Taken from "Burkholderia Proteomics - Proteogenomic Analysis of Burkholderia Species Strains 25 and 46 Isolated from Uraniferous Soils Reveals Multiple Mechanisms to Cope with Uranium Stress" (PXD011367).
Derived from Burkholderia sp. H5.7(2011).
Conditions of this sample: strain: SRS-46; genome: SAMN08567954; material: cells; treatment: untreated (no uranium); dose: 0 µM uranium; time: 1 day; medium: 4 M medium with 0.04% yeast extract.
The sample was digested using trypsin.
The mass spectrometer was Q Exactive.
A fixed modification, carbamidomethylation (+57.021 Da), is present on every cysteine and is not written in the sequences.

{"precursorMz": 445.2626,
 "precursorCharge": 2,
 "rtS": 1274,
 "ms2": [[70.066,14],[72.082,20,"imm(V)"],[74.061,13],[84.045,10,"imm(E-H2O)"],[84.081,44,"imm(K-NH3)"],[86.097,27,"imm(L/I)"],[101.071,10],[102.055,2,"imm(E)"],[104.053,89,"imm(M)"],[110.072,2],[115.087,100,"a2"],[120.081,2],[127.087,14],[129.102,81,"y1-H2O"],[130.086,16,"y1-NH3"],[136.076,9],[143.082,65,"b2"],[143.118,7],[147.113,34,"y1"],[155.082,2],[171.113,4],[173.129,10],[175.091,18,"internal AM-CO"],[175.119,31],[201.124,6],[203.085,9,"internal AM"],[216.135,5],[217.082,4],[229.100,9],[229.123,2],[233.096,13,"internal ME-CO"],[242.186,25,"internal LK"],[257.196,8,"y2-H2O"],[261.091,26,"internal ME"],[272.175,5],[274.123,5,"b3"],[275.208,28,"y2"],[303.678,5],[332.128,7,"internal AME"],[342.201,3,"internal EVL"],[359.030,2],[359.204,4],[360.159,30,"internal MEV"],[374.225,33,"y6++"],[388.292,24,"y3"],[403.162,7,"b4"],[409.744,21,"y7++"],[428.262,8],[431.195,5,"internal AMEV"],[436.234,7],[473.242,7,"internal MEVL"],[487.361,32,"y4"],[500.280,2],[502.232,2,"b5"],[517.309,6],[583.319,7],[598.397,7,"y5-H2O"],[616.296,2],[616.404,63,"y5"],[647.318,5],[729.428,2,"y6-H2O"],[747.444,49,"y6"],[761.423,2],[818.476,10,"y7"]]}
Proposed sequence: AAMEVLKK
ID confidence: near certain, 99%
Could also be: n/a
PTMs: none
Chemical formula: C39H72N10O11S
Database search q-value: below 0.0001
Measured neutral mass: 888.511 Da
Order taken from the database: none